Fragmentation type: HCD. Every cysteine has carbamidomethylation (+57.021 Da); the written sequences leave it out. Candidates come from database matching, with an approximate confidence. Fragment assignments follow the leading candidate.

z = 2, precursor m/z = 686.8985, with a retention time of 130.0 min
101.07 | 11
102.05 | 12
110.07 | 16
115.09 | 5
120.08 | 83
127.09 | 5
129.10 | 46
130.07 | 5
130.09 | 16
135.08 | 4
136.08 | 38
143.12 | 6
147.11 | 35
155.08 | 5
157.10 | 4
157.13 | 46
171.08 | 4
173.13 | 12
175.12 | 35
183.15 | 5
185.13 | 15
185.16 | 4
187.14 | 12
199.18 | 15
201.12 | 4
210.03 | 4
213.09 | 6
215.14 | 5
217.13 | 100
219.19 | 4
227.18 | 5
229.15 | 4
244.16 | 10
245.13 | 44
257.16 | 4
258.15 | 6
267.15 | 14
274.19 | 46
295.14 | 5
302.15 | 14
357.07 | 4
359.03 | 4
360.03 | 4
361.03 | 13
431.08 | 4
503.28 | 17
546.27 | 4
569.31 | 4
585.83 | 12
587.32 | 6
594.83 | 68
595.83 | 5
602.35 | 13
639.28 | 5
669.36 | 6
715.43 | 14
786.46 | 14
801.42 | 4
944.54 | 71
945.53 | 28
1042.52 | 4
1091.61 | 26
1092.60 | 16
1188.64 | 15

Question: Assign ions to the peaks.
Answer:
- y1, 147.11
- y4, 503.28
- y5, 602.35
- y6, 715.43
- y7, 786.46
- y9, 944.54
- y10, 1091.61
- y11++, 594.83
- b2, 185.13
- b6, 587.32
- y1-H2O, 129.10
- y1-NH3, 130.09
- y2-H2O, 258.15
- y11-H2O++, 585.83
- b6-H2O, 569.31
- a2, 157.13
- internal PF-CO, 217.13
- internal PF, 245.13
- internal PFG, 302.15
- imm E, 102.05
- imm F, 120.08

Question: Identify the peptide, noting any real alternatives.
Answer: AIPFGTALVNLEK
Conf.: 99%
Other contenders: none

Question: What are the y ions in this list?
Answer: y1, y4, y5, y6, y7, y9, y10 and y11.

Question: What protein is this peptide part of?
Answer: Probable E3 ubiquitin-protein ligase HERC4 (HERC4, Q5GLZ8), residues 526 to 538.